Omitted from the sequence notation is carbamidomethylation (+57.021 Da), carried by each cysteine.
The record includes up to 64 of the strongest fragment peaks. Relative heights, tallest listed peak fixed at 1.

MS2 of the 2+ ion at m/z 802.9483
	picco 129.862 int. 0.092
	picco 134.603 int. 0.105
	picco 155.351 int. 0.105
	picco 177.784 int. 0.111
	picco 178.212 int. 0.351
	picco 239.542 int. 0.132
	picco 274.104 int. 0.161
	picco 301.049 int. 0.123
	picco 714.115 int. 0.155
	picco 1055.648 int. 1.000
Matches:
* ADSIYPIVSAASIVAK | 0.60
* something unlisted | 0.40
Peaks accounted for: {"1055.648": "y11", "274.104": "b3"}

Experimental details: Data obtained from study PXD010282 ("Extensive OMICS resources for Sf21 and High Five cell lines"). The study's record names Spodoptera frugiperda and Trichoplusia ni. Protein cleavage by trypsin. Fragments with a clear isotope pattern were recalculated as singly charged ions.